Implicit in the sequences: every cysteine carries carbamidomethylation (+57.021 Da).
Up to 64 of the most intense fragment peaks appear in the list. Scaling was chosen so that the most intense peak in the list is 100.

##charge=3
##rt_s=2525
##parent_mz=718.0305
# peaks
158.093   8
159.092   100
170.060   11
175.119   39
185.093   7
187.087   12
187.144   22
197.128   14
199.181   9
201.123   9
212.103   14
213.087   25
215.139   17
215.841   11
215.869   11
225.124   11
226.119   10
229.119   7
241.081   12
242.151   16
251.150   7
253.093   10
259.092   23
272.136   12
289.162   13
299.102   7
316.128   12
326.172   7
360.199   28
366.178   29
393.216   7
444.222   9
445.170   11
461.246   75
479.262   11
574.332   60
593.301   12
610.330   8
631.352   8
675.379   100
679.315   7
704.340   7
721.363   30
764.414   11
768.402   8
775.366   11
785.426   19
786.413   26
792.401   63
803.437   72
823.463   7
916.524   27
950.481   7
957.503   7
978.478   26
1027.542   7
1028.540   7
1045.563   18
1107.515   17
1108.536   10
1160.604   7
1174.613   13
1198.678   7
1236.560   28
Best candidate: IDHLNQAWEELQTLTANR (confidence 99%)
Molecular formula: C93H146N28O31
Monoisotopic mass: 2151.0709 Da
Error: -0.6 ppm
Explained intensity: 82%
Bond coverage: 16 of 17
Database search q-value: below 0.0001
Measured neutral mass: 2151.070 Da
Order taken from the database: I1-D2
Peak annotations:
m/z 158.093: y1-NH3
m/z 159.092: W immonium
m/z 175.119: y1
m/z 187.144: int TL-CO
m/z 197.128: int TL-H2O
m/z 201.123: a2
m/z 215.139: int TL
m/z 229.119: b2
m/z 241.081: int EE-H2O
m/z 242.151: int LQ
m/z 251.150: int HL
m/z 253.093: int DH
m/z 259.092: int EE
m/z 272.136: y2-NH3
m/z 289.162: y2
m/z 316.128: int WE
m/z 360.199: y3
m/z 366.178: b3
m/z 393.216: y7-H2O²⁺
m/z 444.222: y4-NH3
m/z 445.170: int WEE
m/z 461.246: y4
m/z 479.262: b4
m/z 574.332: y5
m/z 593.301: b5
m/z 675.379: y6
m/z 704.340: b6-NH3
m/z 721.363: b6
m/z 775.366: b7-NH3
m/z 785.426: y7-H2O
m/z 786.413: y7-NH3
m/z 792.401: b7
m/z 803.437: y7
m/z 916.524: y8
m/z 950.481: a8
m/z 978.478: b8
m/z 1028.540: y9-NH3
m/z 1045.563: y9
m/z 1107.515: b9
m/z 1174.613: y10
m/z 1236.560: b10

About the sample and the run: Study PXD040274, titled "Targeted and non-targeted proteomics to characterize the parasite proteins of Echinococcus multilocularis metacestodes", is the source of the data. Sampled organism(s): Echinococcus multilocularis. Experimental condition: material: metacestode vesicle tissue; method: nanoLC C18, Q Exactive, data-dependent label-free. Digest: trypsin. Fragmentation method: HCD.